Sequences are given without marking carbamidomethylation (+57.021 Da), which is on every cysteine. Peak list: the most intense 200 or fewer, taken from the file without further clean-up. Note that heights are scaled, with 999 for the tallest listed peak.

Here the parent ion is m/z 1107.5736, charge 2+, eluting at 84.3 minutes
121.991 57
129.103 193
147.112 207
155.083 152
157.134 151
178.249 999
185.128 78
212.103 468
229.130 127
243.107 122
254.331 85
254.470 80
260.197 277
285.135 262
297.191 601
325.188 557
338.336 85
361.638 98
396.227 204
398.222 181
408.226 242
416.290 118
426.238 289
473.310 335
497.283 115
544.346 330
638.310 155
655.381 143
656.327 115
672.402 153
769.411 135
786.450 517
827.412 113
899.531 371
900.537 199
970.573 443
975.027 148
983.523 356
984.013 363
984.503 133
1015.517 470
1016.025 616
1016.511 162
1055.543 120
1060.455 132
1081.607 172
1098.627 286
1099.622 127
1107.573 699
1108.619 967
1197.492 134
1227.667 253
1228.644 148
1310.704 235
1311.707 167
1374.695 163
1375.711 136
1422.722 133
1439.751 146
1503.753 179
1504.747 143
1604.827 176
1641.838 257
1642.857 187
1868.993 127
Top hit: ALPGGLTTEM(ox)EQALNQAGGVLK
Probability: 99%
Modified residues: oxidation on M10; Theoretical neutral mass: 2213.1362 Da; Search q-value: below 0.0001; From protein: SLH domain-containing protein (Moth_2088, Q2RGQ8); Location: 359-380; Order not shown by the fragments: A1-L2, P3-G5, L6-T7, G19-V20
Assignments:
* 129.103 = y1-H2O
* 147.112 = y1
* 155.083 = internal PG
* 157.134 = a2
* 185.128 = b2
* 212.103 = internal PGG
* 243.107 = internal NQ
* 260.197 = y2
* 325.188 = internal LPGG
* 396.227 = b5
* 416.290 = y4
* 426.238 = internal PGGLT
* 473.310 = y5
* 544.346 = y6
* 655.381 = y7-NH3
* 672.402 = y7
* 769.411 = y8-NH3
* 786.450 = y8
* 899.531 = y9
* 900.537 = y9+i
* 970.573 = y10
* 983.523 = y20-CH4SO^2
* 1015.517 = y20^2
* 1016.025 = y20^2+i
* 1081.607 = y11-NH3
* 1098.627 = y11
* 1099.622 = y11+i
* 1107.573 = p^2
* 1227.667 = y12
* 1310.704 = y13-CH4SO
* 1311.707 = y13-CH4SO+i
* 1374.695 = y13
* 1439.751 = y14-CH4SO
* 1503.753 = y14
* 1504.747 = y14+i
* 1604.827 = y15
* 1641.838 = y16-CH4SO

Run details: Source organism: Moorella thermoacetica ATCC 39073. Conditions of this sample: strain: ATCC 39073. The protease used was trypsin. For these measurements the instrument was Orbitrap Fusion Lumos and fragmentation was done by HCD.